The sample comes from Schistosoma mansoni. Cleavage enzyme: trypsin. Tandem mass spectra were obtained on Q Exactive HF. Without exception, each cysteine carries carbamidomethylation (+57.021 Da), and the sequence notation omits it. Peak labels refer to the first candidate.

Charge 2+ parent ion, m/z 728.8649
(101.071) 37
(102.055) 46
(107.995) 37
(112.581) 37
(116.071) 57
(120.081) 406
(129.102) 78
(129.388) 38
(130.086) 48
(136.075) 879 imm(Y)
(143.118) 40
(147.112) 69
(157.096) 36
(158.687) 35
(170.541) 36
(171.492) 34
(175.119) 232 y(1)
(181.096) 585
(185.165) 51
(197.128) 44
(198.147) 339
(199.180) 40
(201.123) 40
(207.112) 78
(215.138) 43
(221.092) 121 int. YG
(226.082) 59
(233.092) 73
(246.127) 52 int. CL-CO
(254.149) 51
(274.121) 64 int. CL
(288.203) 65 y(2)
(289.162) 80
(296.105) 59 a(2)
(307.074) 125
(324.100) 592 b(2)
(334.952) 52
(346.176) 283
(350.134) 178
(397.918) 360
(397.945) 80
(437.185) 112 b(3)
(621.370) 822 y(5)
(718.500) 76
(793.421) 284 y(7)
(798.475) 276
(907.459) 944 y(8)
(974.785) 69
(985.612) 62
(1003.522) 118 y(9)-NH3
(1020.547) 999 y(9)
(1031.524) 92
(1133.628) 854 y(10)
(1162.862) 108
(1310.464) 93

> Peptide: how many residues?
It contains 12 residues.

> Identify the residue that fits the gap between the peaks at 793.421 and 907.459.
It works out to 114.038, which fits asparagine (N) (residue mass 114.043).

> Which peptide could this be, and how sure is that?
YCLLNGDYGIIR (very strong, 99%)

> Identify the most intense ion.
The ion observed at m/z 1020.547 is y(9). It represents the last 9 residues (LNGDYGIIR), charge 1+.